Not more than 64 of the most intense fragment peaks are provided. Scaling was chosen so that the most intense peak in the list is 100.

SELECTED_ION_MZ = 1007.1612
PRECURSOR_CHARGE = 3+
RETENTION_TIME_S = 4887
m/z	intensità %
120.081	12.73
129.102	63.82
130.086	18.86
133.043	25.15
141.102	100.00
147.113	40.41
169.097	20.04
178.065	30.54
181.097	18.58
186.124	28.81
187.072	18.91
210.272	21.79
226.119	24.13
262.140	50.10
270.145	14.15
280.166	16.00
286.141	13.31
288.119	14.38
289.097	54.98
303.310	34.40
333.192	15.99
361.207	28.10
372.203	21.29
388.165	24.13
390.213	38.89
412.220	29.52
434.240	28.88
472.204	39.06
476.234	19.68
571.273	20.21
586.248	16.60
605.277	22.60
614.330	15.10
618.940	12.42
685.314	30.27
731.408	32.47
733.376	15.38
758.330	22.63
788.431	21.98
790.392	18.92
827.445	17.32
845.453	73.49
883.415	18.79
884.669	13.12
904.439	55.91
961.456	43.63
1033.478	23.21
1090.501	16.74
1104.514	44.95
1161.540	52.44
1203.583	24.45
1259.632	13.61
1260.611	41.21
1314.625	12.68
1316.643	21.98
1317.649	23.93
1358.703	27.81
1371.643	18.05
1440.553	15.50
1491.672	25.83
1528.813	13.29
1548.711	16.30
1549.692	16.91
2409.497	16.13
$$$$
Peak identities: {"147.113": "y1", "262.140": "y2", "361.207": "y3", "476.234": "y4", "605.277": "y5", "733.376": "y6", "904.439": "y8", "1033.478": "y9", "1104.514": "y10", "1203.583": "y11", "1491.672": "y13", "186.124": "b1", "434.240": "b3", "731.408": "b6", "845.453": "b7", "1316.643": "b12", "1528.813": "b14", "129.102": "y1-H2O", "130.086": "y1-NH3", "1314.625": "y12-NH3", "270.145": "b2-NH3", "614.330": "b5-H2O", "827.445": "b7-H2O", "286.141": "internal PST", "288.119": "internal TGE", "388.165": "internal C[Carbamidomethyl]QV", "412.220": "internal PTVN", "472.204": "internal PSTGE", "571.273": "internal PSTGEV", "120.081": "Imm-F", "133.043": "Imm-C(cam)", "1317.649": "b12 M+1"}
Candidates, best first:
1. [Carbamidomethyl]-KTFPTVNPSTGEVIC[Carbamidomethyl]QVAEGNKEDVDK - 65%
2. K[Carbamidomethyl]TFPTVNPSTGEVIC[Carbamidomethyl]QVAEGNKEDVDK - 25%
Too few site-determining ions to place the modification firmly.
Source protein: Aldehyde dehydrogenase, mitochondrial (Aldh2, P47738) | Location: 54-80 | Precursor neutral mass: 3018.462 Da

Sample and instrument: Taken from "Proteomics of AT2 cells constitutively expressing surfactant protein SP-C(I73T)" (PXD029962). This one is from Mus musculus. Sample conditions: strain: C57BL/6J; material: isolated lung alveolar type 2 cells; genotype: Sftpc I73T knock-in (I73T/CreERT). The sample was digested using trypsin. How were the spectra acquired? On Q Exactive HF, using HCD.